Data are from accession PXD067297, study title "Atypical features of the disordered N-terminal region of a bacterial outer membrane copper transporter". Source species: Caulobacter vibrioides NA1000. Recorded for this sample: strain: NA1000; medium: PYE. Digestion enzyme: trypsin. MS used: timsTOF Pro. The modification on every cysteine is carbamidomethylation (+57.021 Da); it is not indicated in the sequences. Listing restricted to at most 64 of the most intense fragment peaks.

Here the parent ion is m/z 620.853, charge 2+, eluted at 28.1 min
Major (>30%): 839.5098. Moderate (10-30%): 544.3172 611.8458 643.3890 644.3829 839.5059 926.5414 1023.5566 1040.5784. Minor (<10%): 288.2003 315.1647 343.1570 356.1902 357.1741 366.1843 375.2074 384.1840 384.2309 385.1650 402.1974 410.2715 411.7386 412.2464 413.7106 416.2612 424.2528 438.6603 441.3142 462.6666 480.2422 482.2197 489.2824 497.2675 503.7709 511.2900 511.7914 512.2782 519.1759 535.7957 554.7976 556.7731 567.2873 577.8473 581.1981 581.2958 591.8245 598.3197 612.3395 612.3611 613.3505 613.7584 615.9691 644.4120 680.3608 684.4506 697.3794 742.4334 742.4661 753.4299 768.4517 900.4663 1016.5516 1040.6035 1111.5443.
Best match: SLNSPVVQQLR - near certain
Molecular formula: C53H93N17O17 | Cleavages seen: 8 of 10 | Protein match: non-specific protein-tyrosine kinase (CCNA_00163, A0A0H3C4L4) | Neutral mass: 1239.691 Da
Assigned peaks: {"288.20": "y2", "315.16": "b3", "356.19": "int VQQ", "384.18": "b4-H2O", "385.17": "b4-NH3", "402.20": "b4", "411.74": "y7-NH3++", "416.26": "y3", "424.25": "int PVVQ", "482.22": "b5-NH3", "511.79": "y9-H2O++", "512.28": "y9-NH3++", "544.32": "y4", "581.30": "b6-NH3", "598.32": "b6", "611.85": "precursor-H2O++", "612.34": "precursor-NH3++", "643.39": "y5", "680.36": "b7-NH3", "697.38": "b7", "742.47": "y6", "839.51": "y7", "926.54": "y8", "1023.56": "y9-NH3", "1040.58": "y9"}